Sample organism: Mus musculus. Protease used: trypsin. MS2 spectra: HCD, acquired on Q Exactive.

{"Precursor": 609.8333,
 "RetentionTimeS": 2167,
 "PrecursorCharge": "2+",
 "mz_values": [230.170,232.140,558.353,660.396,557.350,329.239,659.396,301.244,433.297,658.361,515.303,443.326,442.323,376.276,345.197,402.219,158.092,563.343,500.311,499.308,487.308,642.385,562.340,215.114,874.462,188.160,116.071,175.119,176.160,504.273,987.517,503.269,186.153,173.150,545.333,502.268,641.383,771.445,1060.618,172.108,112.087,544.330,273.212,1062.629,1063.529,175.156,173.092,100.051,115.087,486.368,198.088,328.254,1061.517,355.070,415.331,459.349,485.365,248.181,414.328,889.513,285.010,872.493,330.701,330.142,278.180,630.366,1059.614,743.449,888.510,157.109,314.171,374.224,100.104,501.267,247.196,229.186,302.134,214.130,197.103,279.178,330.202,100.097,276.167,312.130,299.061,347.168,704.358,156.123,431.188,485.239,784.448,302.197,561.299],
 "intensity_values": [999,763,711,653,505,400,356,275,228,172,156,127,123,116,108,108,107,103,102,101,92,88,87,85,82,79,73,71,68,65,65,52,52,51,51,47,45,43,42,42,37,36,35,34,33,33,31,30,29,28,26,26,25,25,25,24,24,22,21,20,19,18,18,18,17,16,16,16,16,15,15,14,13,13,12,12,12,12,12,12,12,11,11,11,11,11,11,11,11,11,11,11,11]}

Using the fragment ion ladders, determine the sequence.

Taking the precursor at m/z 609.8333 with its charge of 2+, we get a neutral mass of 1217.652 Da.

y ladder, read from the C-terminal end, beginning with water plus a proton (19.018):
y1 175.119: +156.101 = R
y2 232.140: +57.021 = G
y3 347.168: +115.028 = D
y5 561.299: +214.131 = a gap that fits L/I + T (order open)
y6 704.358: +143.059 = E(+14.02)
y8 874.462: +170.104 = a gap that fits A + V, or G + L/I (order open)
From the last y ion to the whole peptide (MH+): 344.20 = D with the terminal +229.16

Beginning at a proton (1.007), read the b ions from the N-terminus:
b1 345.197: +344.190 = D with the terminal +229.16
b2 402.219: +57.022 = G
b3 515.303: +113.084 = L/I
b4 658.361: +143.058 = E(+14.02)
b5 771.445: +113.084 = L/I
b6 872.493: +101.048 = T
b7 987.517: +115.024 = D
Beyond the last b ion, up to the whole peptide (MH+, less water): 213.13 = a gap that fits G + R (order open)

The assignment is (tmt)-DGIE(me)LTDGR, and calculation gives its mass as 1217.645 Da. The ladders do not distinguish L from I.

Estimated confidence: 90%
Marked peaks: 112.087 -> immonium R-NH3 | 157.109 -> y1-H2O | 158.092 -> y1-NH3 | 175.119 -> y1 | 214.130 -> y2-H2O | 215.114 -> y2-NH3 | 230.170 -> cleaved tag | 232.140 -> y2 | 314.171 -> GIE(me) internal | 330.142 -> y3-NH3 | 345.197 -> b1 | 347.168 -> y3 | 374.224 -> a2 | 402.219 -> b2 | 431.188 -> y4-NH3 | 487.308 -> a3 | 515.303 -> b3 | 561.299 -> y5 | 630.366 -> a4 | 658.361 -> b4 | 704.358 -> y6 | 743.449 -> a5 | 771.445 -> b5 | 872.493 -> b6 | 874.462 -> y8 | 987.517 -> b7